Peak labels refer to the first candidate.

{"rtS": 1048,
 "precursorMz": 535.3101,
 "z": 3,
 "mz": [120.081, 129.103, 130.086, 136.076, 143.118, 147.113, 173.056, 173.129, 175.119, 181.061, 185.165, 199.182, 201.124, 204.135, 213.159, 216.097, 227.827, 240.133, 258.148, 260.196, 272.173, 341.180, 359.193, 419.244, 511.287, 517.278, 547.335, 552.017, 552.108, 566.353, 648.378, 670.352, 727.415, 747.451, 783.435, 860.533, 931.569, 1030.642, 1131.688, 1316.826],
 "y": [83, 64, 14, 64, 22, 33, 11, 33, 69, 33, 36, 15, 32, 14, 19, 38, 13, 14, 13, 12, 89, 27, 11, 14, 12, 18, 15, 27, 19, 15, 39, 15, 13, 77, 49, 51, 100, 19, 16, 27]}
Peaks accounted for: 175.119: y1 +R | 419.244: y3 +PF | 547.335: y4 +K | 648.378: y5 +T | 747.451: y6 +V | 860.533: y7 +I | 931.569: y8 +A | 1030.642: y9 +V | 1131.688: y10 +T | 566.353: y10^2 | 216.097: b2 +SQ | 173.129: int(SL-CO) | 185.165: int(IV-CO) | 201.124: int(SL) | 213.159: int(IV) | 359.193: int(GSLT) | 120.081: imm(F)
Putative IDs:
1. SQGSLTVAIVTKPFR, probability 0.99
Elemental formula: C72H122N20O21
Monoisotopic mass: 1602.9093 Da
Mass error: -0.5 ppm
Backbone bonds with an ion: 10 of 14
Precursor neutral mass: 1602.908 Da
Order not fixed by the main ion series: S1-Q2, G3-L5, P13-F14

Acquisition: Culture supernatant (DMEM, 39 °C, 5 h) centrifuged, filtered, concentrated, SEC-purified into EVs and EV-depleted ESP; EV surface shaved with trypsin (gel-free); EVs/ESP run on 1D SDS-PAGE, gel slices in-gel digested; nanoLC-MS/MS on Q Exactive HF. The protease used was trypsin. Instrument of acquisition: Q Exactive HF.